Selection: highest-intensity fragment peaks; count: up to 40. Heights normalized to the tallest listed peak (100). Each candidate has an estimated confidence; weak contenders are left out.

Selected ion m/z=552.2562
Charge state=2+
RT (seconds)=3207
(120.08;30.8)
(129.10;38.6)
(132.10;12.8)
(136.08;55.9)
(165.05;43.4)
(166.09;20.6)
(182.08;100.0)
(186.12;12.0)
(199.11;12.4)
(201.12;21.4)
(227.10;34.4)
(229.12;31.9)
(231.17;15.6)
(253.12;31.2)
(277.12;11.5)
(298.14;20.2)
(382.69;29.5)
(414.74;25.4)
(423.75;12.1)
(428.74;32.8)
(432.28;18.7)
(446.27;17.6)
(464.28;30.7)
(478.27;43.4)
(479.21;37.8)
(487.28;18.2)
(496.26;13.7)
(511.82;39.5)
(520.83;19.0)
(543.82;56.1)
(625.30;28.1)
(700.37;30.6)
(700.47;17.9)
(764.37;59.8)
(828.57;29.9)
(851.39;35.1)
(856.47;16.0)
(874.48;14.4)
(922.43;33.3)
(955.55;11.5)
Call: GKYFEPEAY [99%]
Mods: none
Molecular formula: C53H70N10O16
Mass error: +0.7 ppm
Backbone bonds with an ion: 5 of 8
Neutral mass: 1102.498 Da
Peak annotations:
m/z 182.08: y1
m/z 253.12: y2
m/z 479.21: y4
m/z 186.12: b2
m/z 496.26: b4
m/z 625.30: b5
m/z 851.39: b7
m/z 922.43: b8
m/z 298.14: int PEA
m/z 120.08: immonium F
m/z 136.08: immonium Y

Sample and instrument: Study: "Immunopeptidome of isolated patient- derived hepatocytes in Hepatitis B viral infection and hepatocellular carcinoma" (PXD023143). Source organism: Homo sapiens. Sample conditions: extract: HLA-I bound peptides (immunoprecipitation). The experiment did not involve protease digestion of the sample. Fragment spectra were generated by HCD and measured on Orbitrap Fusion Lumos.